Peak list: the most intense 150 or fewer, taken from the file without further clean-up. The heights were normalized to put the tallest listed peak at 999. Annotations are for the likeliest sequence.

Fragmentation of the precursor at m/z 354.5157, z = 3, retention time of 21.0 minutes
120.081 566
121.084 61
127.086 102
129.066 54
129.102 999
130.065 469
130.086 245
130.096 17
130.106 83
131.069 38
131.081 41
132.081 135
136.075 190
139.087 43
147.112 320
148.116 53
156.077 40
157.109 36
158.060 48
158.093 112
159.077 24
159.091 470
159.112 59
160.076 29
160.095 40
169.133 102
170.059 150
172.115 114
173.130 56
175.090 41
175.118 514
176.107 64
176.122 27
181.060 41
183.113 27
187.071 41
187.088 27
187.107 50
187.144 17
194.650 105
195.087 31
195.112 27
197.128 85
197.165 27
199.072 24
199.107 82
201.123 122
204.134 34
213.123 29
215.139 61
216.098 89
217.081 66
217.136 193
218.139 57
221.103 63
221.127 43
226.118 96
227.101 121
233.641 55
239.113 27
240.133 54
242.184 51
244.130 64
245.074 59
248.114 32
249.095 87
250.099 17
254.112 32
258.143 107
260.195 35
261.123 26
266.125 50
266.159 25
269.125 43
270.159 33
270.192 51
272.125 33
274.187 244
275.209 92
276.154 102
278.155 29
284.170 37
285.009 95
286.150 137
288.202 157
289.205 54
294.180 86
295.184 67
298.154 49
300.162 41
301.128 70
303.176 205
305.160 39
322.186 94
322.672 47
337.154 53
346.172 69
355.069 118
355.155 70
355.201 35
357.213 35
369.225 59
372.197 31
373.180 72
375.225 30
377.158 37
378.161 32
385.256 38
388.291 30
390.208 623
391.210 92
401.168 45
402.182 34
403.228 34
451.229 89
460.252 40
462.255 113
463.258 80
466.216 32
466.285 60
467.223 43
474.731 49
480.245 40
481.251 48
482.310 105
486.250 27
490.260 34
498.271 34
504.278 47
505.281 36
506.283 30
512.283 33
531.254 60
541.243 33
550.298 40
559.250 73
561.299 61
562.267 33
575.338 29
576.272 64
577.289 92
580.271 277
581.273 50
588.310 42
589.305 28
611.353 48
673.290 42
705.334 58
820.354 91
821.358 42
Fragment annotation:
- y3, 390.208
- y1, 175.118
- Imm-W, 159.091
- y2, 303.176
- y2-NH3, 286.150
- y1-NH3, 158.093
- y3 iso1, 391.210
- y6, 820.354
- int. KDEW, 559.250
- y3-NH3, 373.180
- y5, 705.334
- b2, 242.184
- y7^2+, 474.731
- y6 iso1, 821.358
- Imm-W iso1, 160.095
- y1-H2O, 157.109
- b3, 357.213
- y7-NH3^2+, 466.216
- y3-H2O, 372.197
- y1 iso1, 176.122
- b4, 486.250
Likeliest peptide: LKDEWSQR, 99%
Calculated mass: 1060.5302 Da
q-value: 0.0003
From protein: Golgin subfamily A member 1 (Golga1, Q9CW79)
Taxon: Mus musculus
Observed mass: 1060.525 Da
Stretches of unproven order: none

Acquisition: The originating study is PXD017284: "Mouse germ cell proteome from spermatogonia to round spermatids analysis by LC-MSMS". The sample was prepared from Mus musculus. Recorded for this sample: material: male germ cells; time: round spermatids; fraction: fraction 1. Proteins were digested with trypsin. Spectra from Q Exactive HF, fragmentation method HCD.